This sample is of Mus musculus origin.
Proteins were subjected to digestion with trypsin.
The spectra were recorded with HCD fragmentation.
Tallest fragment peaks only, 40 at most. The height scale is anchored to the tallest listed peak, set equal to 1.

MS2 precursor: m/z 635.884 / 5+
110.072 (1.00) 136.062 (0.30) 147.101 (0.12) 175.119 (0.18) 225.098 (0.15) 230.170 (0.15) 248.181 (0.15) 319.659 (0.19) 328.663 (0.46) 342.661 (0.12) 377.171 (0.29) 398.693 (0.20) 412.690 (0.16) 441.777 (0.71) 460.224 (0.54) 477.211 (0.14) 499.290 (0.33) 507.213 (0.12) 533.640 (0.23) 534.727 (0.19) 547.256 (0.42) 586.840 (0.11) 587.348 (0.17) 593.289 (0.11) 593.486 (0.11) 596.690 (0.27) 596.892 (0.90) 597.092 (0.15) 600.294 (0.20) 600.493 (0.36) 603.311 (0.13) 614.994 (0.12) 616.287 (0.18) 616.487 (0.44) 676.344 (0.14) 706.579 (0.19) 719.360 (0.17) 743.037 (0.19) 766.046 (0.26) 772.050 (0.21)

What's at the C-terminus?
Residue: arginine (R).

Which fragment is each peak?
175.119: y1 +R
441.777: y5++
499.290: y6++ +D
533.640: y9+++ +EK[TMT6plex]D
614.994: y11+++ +ED
460.224: b2 +[TMT6plex]-DD
547.256: b3 +S
342.661: b4++ +H
377.171: b5-H3PO4++
412.690: b6-H3PO4++
477.211: b7-H3PO4++
534.727: b8-H3PO4++
616.287: precursor-H3PO4^5
225.098: int SH
110.072: H immonium
230.170: whole tag
616.487: precursor-H3PO4^5 isotope

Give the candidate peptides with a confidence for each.
[TMT6plex]-DDSHS[Phospho]AEDS[Phospho]EDEK[TMT6plex]DDHK[TMT6plex]NVR
Confidence: confident, 99%
Runners-up: none

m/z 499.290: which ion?
m/z 499.290 is labelled y6++, which refers to the last 6 residues (DHKNVR), charge 2+.

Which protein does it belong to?
Nuclear ubiquitous casein and cyclin-dependent kinase substrate 1 (Nucks1, Q80XU3), residues 71 to 90.